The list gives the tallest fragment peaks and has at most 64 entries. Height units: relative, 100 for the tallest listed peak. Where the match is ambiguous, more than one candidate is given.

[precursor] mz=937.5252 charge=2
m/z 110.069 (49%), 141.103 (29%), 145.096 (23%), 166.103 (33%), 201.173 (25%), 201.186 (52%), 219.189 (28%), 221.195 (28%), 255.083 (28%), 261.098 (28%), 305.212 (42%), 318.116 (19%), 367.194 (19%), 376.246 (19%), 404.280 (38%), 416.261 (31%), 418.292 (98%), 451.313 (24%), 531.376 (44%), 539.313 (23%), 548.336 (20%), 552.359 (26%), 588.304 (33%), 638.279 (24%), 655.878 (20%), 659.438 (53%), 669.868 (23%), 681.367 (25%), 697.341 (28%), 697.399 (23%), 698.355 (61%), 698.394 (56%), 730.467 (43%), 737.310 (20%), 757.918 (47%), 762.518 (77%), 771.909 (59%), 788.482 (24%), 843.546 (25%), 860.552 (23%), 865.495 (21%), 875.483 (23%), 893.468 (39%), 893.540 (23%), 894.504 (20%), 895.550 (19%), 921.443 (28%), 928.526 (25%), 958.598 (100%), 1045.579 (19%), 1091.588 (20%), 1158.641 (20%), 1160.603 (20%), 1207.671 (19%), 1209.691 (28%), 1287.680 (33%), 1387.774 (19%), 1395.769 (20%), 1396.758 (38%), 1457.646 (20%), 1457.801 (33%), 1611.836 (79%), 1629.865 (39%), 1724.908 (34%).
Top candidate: (itraq8)-LIQAIDHNEGFSLI
Conf.: 99%
Theoretical neutral mass: 1873.0252 Da; Bonds covered: 12 of 13; Neutral mass: 1873.036 Da; Order not shown by the fragments: none
Annotation: 110.07 = imm(H); 305.21 = whole tag; 418.29 = b1; 531.38 = b2; 539.31 = b7-H2O²⁺; 548.34 = b7²⁺; 659.44 = b3; 669.87 = b9²⁺; 730.47 = b4; 771.91 = b11²⁺; 843.55 = b5; 928.53 = parent-H2O²⁺; 958.60 = b6; 1209.69 = b8; 1395.77 = b10; 1611.84 = b12-H2O; 1629.87 = b12; 1724.91 = b13-H2O

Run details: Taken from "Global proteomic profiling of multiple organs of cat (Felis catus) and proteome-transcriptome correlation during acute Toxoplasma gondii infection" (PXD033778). In terms of species, the sample is from Felis catus. Recorded for this sample: time: 7 days post-infection. The protease used was trypsin. Instrument = TripleTOF 5600.